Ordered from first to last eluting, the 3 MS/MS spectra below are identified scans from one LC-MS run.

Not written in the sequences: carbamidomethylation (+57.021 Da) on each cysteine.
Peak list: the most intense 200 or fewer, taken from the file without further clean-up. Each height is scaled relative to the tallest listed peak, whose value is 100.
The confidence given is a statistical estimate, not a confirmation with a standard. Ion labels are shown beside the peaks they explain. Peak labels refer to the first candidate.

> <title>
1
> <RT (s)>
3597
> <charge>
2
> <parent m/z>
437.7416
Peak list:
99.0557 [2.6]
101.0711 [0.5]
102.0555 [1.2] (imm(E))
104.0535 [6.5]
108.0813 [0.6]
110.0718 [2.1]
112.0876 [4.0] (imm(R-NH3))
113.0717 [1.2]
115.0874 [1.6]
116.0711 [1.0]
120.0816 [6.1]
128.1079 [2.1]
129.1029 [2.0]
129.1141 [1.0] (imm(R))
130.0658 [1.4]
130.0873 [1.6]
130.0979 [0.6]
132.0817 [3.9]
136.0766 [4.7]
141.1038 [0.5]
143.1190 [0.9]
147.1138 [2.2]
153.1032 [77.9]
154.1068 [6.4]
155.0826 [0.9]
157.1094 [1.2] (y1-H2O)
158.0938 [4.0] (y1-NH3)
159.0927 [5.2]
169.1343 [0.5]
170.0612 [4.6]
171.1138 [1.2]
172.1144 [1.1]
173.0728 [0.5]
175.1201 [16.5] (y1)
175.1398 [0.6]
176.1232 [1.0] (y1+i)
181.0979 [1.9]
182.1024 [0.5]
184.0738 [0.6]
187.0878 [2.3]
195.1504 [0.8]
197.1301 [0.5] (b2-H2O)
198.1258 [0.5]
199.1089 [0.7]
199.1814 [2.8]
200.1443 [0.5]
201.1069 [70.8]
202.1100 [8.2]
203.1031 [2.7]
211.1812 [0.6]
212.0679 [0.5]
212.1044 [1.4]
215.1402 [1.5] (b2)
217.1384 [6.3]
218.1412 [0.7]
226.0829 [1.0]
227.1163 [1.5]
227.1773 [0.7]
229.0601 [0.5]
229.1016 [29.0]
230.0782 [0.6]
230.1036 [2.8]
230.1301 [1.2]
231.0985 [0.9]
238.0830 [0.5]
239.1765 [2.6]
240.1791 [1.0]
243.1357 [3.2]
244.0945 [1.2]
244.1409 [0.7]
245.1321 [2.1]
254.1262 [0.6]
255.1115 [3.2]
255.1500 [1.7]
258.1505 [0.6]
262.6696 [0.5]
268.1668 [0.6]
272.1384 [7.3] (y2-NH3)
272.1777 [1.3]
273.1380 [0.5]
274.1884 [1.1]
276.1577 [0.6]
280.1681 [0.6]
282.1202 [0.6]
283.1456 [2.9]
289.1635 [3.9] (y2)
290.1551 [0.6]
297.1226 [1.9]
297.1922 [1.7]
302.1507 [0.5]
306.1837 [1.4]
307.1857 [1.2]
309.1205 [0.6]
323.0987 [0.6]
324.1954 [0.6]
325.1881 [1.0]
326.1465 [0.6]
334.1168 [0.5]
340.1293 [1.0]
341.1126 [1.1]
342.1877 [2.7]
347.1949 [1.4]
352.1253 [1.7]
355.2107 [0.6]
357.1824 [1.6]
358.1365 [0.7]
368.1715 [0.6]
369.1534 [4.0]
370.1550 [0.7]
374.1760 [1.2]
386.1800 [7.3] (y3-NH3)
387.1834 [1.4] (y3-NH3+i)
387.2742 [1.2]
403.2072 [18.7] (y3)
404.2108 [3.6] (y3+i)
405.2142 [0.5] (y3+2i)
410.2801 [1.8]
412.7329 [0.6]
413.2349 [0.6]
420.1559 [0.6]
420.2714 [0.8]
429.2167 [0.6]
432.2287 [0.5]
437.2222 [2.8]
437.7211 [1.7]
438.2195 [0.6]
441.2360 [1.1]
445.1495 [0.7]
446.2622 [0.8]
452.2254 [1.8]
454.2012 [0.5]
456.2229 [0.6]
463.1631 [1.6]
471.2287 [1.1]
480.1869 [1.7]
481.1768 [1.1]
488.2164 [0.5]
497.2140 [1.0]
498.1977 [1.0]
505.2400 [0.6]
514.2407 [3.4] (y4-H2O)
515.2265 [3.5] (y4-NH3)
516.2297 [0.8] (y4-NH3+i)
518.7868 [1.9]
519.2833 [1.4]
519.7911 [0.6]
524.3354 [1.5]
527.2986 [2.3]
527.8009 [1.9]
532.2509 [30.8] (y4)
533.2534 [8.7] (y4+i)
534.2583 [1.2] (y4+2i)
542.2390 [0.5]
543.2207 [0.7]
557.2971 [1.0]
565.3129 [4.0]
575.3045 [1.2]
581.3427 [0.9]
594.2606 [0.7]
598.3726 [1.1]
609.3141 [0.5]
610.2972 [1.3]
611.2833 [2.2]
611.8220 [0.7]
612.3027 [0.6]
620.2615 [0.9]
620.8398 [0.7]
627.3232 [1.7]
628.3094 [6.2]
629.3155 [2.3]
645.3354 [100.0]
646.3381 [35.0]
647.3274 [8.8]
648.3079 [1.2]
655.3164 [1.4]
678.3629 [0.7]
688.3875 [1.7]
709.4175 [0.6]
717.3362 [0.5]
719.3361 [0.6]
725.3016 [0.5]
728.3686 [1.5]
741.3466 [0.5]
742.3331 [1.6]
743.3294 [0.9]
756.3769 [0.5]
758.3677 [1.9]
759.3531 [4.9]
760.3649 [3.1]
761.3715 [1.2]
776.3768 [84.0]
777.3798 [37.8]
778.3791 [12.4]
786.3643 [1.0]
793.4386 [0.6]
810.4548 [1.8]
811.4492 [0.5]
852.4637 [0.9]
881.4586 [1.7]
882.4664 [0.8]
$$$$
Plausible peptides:
#1 LTKENNR | probable
Mods: none; Precursor error: +2.1 ppm

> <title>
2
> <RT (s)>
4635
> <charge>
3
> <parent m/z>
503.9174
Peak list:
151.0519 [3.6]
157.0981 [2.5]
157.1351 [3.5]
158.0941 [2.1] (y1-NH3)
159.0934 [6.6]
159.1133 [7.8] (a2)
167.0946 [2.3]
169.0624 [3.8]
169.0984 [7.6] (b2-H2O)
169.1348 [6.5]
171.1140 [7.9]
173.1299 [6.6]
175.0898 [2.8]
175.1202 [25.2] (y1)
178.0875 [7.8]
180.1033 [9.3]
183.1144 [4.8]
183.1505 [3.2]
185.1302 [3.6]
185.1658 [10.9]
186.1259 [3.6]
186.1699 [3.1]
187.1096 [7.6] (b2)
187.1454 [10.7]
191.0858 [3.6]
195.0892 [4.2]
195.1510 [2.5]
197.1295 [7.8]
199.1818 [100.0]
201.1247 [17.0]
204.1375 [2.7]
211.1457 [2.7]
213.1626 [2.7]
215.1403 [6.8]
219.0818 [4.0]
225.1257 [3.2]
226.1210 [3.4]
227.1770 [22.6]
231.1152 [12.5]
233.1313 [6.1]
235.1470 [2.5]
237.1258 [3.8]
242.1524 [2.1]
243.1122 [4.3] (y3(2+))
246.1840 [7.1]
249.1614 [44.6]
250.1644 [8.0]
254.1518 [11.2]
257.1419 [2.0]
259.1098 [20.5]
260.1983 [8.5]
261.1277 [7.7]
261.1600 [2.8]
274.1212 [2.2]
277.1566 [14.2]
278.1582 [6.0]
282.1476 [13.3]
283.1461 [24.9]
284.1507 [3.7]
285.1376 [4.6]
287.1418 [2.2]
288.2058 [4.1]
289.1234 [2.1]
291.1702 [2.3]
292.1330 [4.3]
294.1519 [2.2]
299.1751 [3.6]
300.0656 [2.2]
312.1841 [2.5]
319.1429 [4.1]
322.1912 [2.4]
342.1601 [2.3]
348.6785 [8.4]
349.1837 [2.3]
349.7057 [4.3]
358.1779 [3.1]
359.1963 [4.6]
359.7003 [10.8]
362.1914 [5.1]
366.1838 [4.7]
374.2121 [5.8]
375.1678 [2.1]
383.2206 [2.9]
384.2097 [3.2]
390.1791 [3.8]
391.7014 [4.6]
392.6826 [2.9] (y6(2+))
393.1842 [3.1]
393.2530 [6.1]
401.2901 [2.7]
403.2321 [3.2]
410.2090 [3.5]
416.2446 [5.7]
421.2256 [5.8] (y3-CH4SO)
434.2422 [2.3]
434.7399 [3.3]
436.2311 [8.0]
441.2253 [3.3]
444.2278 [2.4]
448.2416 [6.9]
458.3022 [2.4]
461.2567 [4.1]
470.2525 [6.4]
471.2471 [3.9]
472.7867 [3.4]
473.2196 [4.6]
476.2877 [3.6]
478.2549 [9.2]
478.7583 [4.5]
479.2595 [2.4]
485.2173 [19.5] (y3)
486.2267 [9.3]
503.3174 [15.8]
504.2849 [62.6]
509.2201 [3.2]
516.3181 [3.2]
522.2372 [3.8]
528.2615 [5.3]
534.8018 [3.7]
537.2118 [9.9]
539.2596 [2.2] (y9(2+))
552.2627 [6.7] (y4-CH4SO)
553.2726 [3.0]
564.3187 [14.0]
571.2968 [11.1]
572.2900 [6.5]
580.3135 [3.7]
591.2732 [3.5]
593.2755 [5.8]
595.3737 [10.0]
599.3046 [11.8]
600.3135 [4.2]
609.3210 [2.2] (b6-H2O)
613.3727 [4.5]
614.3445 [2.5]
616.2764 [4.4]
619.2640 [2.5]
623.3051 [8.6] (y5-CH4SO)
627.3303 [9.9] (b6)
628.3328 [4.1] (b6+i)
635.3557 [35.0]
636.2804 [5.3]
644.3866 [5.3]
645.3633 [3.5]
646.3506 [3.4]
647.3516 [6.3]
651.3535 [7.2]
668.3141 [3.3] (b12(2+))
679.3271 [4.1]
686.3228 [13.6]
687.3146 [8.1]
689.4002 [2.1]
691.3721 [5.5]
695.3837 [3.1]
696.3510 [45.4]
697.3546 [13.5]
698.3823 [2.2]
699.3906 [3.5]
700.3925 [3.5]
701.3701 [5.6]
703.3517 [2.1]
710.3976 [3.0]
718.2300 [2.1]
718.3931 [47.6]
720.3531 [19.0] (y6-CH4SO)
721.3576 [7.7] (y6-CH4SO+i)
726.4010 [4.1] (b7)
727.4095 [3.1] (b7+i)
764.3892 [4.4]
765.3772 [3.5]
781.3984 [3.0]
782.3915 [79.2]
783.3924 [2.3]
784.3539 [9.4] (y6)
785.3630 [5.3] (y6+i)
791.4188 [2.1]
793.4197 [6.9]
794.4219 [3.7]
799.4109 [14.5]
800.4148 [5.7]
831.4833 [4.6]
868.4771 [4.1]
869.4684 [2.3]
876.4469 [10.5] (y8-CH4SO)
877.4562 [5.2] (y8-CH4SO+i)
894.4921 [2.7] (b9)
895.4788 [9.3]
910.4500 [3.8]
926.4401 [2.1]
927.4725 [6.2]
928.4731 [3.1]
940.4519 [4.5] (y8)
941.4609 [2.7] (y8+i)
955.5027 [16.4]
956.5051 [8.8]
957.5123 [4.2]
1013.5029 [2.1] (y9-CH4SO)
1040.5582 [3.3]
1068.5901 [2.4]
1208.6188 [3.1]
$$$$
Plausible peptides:
#1 VSVFHGVPAMYM(+15.99)R | probable
Mods: oxidation on M12; Precursor error: +2.3 ppm

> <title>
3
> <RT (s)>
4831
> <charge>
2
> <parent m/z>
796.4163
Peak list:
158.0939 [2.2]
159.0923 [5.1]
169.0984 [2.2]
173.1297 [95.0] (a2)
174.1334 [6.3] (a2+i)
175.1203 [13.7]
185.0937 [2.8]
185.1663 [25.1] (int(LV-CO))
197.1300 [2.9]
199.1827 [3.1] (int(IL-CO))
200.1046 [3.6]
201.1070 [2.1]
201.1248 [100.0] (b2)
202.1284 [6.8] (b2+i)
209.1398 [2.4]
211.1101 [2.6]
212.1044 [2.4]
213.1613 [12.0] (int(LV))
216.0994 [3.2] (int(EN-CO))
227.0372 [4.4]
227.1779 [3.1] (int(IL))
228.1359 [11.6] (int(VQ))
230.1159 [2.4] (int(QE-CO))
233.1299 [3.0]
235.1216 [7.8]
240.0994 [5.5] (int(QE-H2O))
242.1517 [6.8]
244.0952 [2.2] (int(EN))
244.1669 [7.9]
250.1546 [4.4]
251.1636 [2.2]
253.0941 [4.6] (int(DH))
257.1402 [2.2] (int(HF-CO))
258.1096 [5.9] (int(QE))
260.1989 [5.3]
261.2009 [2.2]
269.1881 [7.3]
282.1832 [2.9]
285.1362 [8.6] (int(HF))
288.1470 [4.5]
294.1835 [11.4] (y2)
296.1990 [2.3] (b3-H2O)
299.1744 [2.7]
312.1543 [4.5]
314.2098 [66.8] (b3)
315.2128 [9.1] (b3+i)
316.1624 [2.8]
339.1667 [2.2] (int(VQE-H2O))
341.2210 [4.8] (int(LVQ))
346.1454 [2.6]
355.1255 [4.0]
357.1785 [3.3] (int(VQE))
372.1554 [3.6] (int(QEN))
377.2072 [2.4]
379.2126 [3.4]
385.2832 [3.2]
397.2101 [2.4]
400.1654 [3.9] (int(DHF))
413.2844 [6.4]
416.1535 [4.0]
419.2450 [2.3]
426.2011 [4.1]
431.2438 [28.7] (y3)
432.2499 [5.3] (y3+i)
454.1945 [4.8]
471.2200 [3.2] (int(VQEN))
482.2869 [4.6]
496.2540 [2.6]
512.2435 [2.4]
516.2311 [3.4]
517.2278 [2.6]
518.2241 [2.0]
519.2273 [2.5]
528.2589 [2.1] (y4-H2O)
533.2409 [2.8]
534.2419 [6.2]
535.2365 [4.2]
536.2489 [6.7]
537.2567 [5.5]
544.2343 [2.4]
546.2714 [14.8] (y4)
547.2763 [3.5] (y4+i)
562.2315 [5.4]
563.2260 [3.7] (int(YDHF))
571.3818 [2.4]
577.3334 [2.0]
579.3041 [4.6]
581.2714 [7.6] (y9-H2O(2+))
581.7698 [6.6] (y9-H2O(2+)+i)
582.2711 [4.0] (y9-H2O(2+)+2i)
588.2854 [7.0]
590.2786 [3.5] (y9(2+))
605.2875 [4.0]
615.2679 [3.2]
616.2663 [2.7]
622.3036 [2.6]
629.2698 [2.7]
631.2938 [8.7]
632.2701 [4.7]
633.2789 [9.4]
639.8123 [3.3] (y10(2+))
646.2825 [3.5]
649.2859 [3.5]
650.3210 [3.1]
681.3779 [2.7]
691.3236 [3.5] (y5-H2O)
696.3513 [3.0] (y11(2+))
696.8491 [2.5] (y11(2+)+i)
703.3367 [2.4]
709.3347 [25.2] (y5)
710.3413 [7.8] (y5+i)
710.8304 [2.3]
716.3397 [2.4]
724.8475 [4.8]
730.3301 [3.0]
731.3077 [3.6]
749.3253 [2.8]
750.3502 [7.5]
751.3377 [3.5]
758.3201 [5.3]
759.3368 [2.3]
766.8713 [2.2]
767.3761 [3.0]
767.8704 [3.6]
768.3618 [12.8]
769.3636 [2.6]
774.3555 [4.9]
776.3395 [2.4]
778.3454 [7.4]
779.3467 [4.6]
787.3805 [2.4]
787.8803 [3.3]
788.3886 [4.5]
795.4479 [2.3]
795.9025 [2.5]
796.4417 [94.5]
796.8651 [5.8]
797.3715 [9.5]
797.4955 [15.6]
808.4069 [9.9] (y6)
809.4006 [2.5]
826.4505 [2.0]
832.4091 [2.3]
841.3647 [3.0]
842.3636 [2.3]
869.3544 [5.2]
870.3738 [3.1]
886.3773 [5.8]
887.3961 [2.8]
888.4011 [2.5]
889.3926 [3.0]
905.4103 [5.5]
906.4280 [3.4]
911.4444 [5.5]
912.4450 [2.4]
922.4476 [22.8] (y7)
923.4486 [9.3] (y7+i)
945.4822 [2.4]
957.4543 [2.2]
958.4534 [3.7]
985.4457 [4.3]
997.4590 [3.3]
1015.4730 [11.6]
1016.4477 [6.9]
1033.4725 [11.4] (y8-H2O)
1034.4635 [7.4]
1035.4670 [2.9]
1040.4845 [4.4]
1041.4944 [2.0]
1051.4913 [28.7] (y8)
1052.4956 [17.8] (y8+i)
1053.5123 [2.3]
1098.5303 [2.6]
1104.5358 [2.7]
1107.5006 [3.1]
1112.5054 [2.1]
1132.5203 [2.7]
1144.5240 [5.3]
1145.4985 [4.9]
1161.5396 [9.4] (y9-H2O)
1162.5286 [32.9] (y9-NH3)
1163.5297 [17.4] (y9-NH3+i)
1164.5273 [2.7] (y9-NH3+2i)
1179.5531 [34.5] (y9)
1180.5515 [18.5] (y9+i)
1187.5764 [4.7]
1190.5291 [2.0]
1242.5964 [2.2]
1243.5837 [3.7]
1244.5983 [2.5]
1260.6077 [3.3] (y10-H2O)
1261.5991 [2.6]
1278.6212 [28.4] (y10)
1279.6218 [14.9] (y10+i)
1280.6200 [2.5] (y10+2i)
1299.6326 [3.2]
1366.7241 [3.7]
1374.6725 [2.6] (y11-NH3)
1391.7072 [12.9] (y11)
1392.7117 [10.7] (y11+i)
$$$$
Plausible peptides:
#1 SILVQENVYDHFK | confident
Mods: none; Precursor error: +8.7 ppm

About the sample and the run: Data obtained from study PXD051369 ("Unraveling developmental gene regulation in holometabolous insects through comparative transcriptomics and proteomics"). Organism: Bombyx mori. Cryo-milled whole animals lysed in LDS/DTT, short NuPAGE gel run, in-gel trypsin digestion, C18 StageTips; 50 cm C18 nanoLC, Orbitrap Exploris 480, positive mode, top-20 DDA; MaxQuant LFQ. Conditions of this sample: material: whole animal; time: egg, freshly laid (white); stage: egg. Peptides were produced with trypsin as the protease. Instrument: Orbitrap Exploris 480 (fragmentation by HCD).